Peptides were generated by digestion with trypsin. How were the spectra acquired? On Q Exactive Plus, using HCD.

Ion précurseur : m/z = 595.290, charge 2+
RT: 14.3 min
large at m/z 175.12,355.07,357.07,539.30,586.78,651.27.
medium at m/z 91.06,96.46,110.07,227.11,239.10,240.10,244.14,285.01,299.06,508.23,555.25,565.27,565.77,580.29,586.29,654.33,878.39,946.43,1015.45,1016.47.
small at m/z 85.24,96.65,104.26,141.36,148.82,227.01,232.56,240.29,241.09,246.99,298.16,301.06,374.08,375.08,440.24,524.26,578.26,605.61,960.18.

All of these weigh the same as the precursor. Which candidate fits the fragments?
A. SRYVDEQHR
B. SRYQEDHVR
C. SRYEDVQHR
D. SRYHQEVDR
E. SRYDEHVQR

The answer is SRYEDVQHR, option C. The b and y ion matches total 7 for A, 5 for B, 10 for C, 5 for D and 7 for E.

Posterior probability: 0.99
Fragment ions: 110.07 imm. H | 175.12 y1 | 227.11 b2-17 | 244.14 b2 | 440.24 y3 | 508.23 b8^2 | 539.30 y4 | 586.29 parent-18^2 | 586.78 parent-17^2 | 651.27 b5 | 654.33 y5 | 878.39 b7 | 946.43 y7 | 1015.45 b8